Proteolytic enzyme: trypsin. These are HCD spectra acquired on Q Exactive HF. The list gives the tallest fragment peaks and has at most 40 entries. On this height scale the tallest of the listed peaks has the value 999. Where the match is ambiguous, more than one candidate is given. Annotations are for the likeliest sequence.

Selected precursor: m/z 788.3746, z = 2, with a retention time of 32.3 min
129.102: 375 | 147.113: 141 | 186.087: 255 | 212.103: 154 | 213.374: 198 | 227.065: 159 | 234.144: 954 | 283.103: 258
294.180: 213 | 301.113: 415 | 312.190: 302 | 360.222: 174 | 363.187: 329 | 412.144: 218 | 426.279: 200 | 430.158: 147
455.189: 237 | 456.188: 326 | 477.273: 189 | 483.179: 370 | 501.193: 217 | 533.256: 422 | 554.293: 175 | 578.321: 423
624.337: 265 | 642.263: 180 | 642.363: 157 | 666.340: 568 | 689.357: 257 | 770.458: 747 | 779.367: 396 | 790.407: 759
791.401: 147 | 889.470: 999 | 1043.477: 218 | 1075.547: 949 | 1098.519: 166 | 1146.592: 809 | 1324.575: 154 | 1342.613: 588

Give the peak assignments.
147.113 → y1 +K
234.144 → y2 +S
533.256 → y5 +PSD
689.357 → y6 +R
790.407 → y7 +T
889.470 → y8 +V
1075.547 → y9 +W
1146.592 → y10 +A
666.340 → y12²⁺ +GQ
430.158 → b4
501.193 → b5 +A
1043.477 → b9
1342.613 → b12 +PSD
129.102 → y1-H2O
227.065 → b2-H2O
412.144 → b4-H2O
483.179 → b5-H2O
1324.575 → b12-H2O
779.367 → prec-H2O²⁺
186.087 → int GQ
301.113 → int DGQ

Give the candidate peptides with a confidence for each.
EDGQAWVTRPSDSK (99%)

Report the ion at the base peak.
The identity of the m/z 889.470 peak is y8: the last 8 residues (VTRPSDSK), charge 1+.

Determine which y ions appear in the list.
y1, y2, y5, y6, y7, y8, y9, y10 and y12.

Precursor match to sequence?
The error is +1.4 ppm, given a calculated m/z of 788.3735.